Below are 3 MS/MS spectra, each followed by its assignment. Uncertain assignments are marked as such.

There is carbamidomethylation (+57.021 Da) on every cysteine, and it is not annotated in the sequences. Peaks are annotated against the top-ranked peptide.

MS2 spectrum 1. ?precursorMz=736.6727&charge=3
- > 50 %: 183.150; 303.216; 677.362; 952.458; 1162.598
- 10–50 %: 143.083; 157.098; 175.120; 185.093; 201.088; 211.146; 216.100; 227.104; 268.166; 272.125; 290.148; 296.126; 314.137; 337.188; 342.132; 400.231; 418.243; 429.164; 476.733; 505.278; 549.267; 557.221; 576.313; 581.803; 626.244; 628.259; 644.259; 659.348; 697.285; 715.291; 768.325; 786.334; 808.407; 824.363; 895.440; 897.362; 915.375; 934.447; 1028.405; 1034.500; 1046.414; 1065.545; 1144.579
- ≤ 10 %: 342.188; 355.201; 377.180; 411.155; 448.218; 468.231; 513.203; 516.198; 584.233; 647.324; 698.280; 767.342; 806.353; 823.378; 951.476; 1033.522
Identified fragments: 303.22 -> y2, 418.24 -> y3, 505.28 -> y4, 576.31 -> y5, 677.36 -> y6, 808.41 -> y7, 895.44 -> y8, 448.22 -> y8++, 952.46 -> y9, 476.73 -> y9++, 1065.55 -> y10, 1162.60 -> y11, 581.80 -> y11++, 647.32 -> y12++, 185.09 -> b2, 314.14 -> b3, 429.16 -> b4, 516.20 -> b5, 644.26 -> b6, 715.29 -> b7, 786.33 -> b8, 915.38 -> b9, 1046.41 -> b10, 400.23 -> y3-H2O, 659.35 -> y6-H2O, 934.45 -> y9-H2O, 1144.58 -> y11-H2O, 296.13 -> b3-H2O, 411.16 -> b4-H2O, 626.24 -> b6-H2O, 697.29 -> b7-H2O, 768.33 -> b8-H2O, 897.36 -> b9-H2O, 1028.41 -> b10-H2O, 157.10 -> a2, 143.08 -> int. AA, 183.15 -> int. PI-CO, 201.09 -> int. AE, 211.15 -> int. PI, 216.10 -> int. SQ, 227.10 -> int. PE, 268.17 -> int. PIG, 272.13 -> int. AAE, 342.13 -> int. PED, 342.19 -> int. MPI, 355.20 -> int. PIGS, 557.22 -> int. PEDSQ, 628.26 -> int. PEDSQA
Leading candidate: SPEDSQAAEMPIGSMTASN(+0.98)RK (toss-up, 55%) / SPEDSQAAEMPIGSMTASNR(+0.98)K (toss-up, 40%)
The peaks do not settle the modification site.
Taxon: Homo sapiens
Measured neutral mass: 2206.996 Da

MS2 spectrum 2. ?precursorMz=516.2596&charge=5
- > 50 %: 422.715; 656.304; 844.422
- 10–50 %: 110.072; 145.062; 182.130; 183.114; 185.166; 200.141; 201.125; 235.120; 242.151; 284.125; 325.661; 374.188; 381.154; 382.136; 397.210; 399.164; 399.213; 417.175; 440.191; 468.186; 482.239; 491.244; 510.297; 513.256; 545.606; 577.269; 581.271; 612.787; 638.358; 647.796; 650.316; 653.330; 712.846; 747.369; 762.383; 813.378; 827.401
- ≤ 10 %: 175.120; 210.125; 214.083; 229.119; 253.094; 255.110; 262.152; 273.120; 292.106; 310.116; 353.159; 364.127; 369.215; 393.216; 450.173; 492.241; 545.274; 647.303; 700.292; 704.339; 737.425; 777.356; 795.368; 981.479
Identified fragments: 175.12 -> y1, 262.15 -> y2, 399.21 -> y3, 513.26 -> y4, 650.32 -> y5, 325.66 -> y5++, 747.37 -> y6, 374.19 -> y6++, 844.42 -> y7, 422.72 -> y7++, 981.48 -> y8, 491.24 -> y8++, 577.27 -> y10++, 612.79 -> y11++, 656.30 -> y12++, 712.85 -> y13++, 762.38 -> y14++, 145.06 -> b2, 417.18 -> b5, 700.29 -> b8, 813.38 -> b9, 827.40 -> y7-NH3, 482.24 -> y8-H2O++, 647.30 -> y12-H2O++, 647.80 -> y12-NH3++, 704.34 -> y13-NH3++, 214.08 -> b3-H2O, 399.16 -> b5-H2O, 795.37 -> b9-H2O, 183.11 -> int. LS-H2O, 201.13 -> int. LS, 229.12 -> int. DL, 235.12 -> int. HP, 242.15 -> int. LQ, 253.09 -> int. DH, 255.11 -> int. SGQ-H2O, 273.12 -> int. SGQ, 284.13 -> int. PAD, 310.12 -> int. GDH, 381.15 -> int. AGDH, 397.21 -> int. PADL, 510.30 -> int. PADLL, 638.36 -> int. PADLLQ, 110.07 -> immonium H
Leading candidate: GSSGQPADLLQVLSAGDHPPHNHSR (near certain, 99%)
Taxon: Homo sapiens
Measured neutral mass: 2576.262 Da

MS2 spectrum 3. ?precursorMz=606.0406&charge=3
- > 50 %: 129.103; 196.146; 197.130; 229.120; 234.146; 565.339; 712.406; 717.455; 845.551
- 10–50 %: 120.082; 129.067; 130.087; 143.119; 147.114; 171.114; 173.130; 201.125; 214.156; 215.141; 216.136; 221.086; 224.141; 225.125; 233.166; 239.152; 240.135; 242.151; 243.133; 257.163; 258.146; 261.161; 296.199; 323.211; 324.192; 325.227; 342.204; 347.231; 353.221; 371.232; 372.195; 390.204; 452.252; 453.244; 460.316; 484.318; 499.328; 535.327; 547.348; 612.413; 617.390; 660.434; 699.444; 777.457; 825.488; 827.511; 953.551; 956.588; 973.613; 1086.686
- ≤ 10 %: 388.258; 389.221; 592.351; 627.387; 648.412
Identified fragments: 147.11 -> y1, 234.15 -> y2, 347.23 -> y3, 460.32 -> y4, 547.35 -> y5, 660.43 -> y6, 717.46 -> y7, 845.55 -> y8, 973.61 -> y9, 1086.69 -> y10, 617.39 -> y11++, 242.15 -> b2, 129.10 -> y1-H2O, 130.09 -> y1-NH3, 216.14 -> y2-H2O, 699.44 -> y7-H2O, 956.59 -> y9-NH3, 224.14 -> b2-H2O, 225.13 -> b2-NH3, 323.21 -> b3-H2O, 324.19 -> b3-NH3, 452.25 -> b4-H2O, 565.34 -> b5-H2O, 712.41 -> b6-H2O, 825.49 -> b7-H2O, 953.55 -> b8-H2O, 214.16 -> a2, 143.12 -> int. GL-CO, 171.11 -> int. GL, 173.13 -> int. LS-CO, 201.13 -> int. LS, 215.14 -> int. EI-CO, 229.12 -> int. VE, 233.17 -> int. IF-CO, 240.14 -> int. GLS-H2O, 243.13 -> int. EI, 257.16 -> int. QK, 258.15 -> int. GLS, 261.16 -> int. IF, 342.20 -> int. LVE, 371.23 -> int. GLSL, 372.20 -> int. EIF-H2O, 389.22 -> int. FLQ, 390.20 -> int. EIF, 120.08 -> immonium F
Leading candidate: QLVEIFLQKGLSLISK (near certain, 99%)
Taxon: Homo sapiens
Measured neutral mass: 1815.100 Da

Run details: Taxon: Homo sapiens. The digestion used trypsin. The fragmentation method was HCD.